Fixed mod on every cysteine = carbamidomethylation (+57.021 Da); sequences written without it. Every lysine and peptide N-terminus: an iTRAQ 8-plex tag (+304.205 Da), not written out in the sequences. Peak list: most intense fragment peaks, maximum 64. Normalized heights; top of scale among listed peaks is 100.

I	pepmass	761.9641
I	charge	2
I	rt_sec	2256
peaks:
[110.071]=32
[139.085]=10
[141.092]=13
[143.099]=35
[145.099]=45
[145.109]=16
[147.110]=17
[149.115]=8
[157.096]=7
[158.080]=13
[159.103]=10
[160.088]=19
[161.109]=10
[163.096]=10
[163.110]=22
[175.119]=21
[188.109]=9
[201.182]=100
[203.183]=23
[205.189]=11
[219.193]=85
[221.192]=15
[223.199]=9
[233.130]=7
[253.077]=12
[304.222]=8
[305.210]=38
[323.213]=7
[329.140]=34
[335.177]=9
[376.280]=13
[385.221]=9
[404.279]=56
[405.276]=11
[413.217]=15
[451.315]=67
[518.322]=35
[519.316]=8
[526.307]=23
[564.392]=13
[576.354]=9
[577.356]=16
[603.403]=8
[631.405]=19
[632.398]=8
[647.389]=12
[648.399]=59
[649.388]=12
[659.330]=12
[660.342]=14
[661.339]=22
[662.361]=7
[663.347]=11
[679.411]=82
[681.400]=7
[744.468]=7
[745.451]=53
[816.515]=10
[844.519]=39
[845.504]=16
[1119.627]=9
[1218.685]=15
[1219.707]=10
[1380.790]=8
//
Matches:
  VNINVPMK (0.95)
Monoisotopic mass: 1521.9162 Da
Error: -1.7 ppm
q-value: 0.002
From protein: Cullin-1 (C7M84_013778, A0A423SV94)
Residues: 567-574
Species: Penaeus vannamei
Residues whose order the peaks leave open: P6-M7
Matched peaks: 451.315 is y(1), 679.411 is y(3), 404.279 is b(1), 518.322 is b(2), 631.405 is b(3), 745.451 is b(4), 844.519 is b(5), 376.280 is a(1), 603.403 is a(3), 816.515 is a(5), 305.210 is whole tag

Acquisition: Sample species: Penaeus vannamei. Sample conditions: material: hepatopancreas; treatment: white spot syndrome virus infection; time: 12 h post infection. The proteins had been digested by trypsin. Instrument for these spectra: Q Exactive HF.